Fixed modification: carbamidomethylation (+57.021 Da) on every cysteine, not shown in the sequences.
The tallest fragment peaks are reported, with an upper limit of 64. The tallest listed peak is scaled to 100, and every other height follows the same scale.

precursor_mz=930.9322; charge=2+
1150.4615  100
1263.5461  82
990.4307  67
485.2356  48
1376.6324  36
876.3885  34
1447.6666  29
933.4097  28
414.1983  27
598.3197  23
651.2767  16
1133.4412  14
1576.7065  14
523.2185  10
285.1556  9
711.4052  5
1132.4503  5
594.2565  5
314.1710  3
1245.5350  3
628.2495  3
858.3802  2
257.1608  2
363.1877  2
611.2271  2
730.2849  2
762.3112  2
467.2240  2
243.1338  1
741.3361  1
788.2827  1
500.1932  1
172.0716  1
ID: (carb)-GALEALLCGGPQGACSEK
Conf.: leaning
Precursor neutral mass: 1859.850 Da
Peak labels:
y11 1150.4615
y12 1263.5461
y10 990.4307
b5 485.2356
y13 1376.6324
y8 876.3885
y14 1447.6666
y9 933.4097
b4 414.1983
b6 598.3197
y6 651.2767
y11-17 1133.4412
y15 1576.7065
y4 523.2185
b3 285.1556
b7 711.4052
y11-18 1132.4503
y5 594.2565
ALE internal 314.1710
y12-18 1245.5350
y8-18 858.3802
a3 257.1608
y3 363.1877
y7-17 762.3112
b5-18 467.2240
LE internal 243.1338
b2 172.0716

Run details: The biological material was derived from Homo sapiens. Sample details: material: synovial tissue biopsy; clinical group: rheumatoid arthritis, lymphoid pathotype; treatment: none (treatment-naive); extract: total proteome. Protease used: trypsin. Source instrument: Q Exactive.